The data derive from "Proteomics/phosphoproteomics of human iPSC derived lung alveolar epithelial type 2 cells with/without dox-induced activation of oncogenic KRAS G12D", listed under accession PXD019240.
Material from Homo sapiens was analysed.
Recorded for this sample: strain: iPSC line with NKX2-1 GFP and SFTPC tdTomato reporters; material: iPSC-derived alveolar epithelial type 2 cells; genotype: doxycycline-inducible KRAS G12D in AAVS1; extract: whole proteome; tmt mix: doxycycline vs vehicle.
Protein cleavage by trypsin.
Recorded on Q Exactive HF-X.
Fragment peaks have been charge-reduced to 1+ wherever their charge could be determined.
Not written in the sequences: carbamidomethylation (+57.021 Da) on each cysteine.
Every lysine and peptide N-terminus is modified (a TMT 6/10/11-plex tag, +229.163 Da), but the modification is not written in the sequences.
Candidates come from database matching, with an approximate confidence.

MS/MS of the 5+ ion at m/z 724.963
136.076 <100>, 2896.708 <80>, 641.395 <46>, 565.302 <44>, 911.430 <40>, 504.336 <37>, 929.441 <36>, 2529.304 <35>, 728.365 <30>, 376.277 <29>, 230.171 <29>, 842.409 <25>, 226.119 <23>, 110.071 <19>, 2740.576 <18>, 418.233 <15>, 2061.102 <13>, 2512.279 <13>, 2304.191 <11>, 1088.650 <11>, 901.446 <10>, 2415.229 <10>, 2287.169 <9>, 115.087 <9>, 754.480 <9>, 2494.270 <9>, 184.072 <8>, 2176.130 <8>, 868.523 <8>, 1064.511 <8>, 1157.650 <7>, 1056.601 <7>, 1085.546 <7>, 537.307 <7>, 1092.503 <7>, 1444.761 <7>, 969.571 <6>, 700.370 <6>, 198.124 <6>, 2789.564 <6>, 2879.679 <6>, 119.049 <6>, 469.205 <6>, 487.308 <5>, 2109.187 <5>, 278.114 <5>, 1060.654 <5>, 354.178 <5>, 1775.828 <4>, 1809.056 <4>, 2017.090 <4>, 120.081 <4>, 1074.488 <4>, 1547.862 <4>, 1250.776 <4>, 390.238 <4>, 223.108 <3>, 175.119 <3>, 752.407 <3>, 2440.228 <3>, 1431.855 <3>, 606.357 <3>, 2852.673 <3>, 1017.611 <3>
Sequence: GMFYNSYPQQDGKSDGTETSTNLHQK
Assignment confidence: almost certain, 99%
Next best: -
Chemical formula: C148[13C]12H245N38[15N]3O52S
Calculated monoisotopic mass: 3619.7822 Da
Share of listed intensity explained: 76%
Bond coverage: 18 of 25
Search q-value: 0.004
Protein match: Prolyl endopeptidase (PREP, P48147)
Precursor neutral mass: 3619.779 Da
Residues the ladder does not order: G1-M2, P8-Q9, G12-D15, G16-E18
Peak labels: 110.07 Imm-H, 120.08 Imm-F, 136.08 Imm-Y, 198.12 int PQ-CO, 226.12 int PQ, 230.17 cleaved tag, 278.11 int YN, 354.18 int PQQ, 376.28 y1, 390.24 a2, 418.23 b2, 469.21 int PQQD, 487.31 y2-NH3, 504.34 y2, 537.31 a3, 565.30 b3, 641.40 y3, 700.37 a4, 728.37 b4, 754.48 y4, 842.41 b5, 868.52 y5, 901.45 a6, 911.43 b6-H2O, 929.44 b6, 969.57 y6, 1056.60 y7, 1064.51 a7, 1074.49 b7-H2O, 1092.50 b7, 1157.65 y8, 1444.76 y11, 2061.10 y15, 2176.13 y16, 2287.17 y17-NH3, 2304.19 y17, 2415.23 y18-NH3, 2512.28 y19-NH3, 2529.30 y19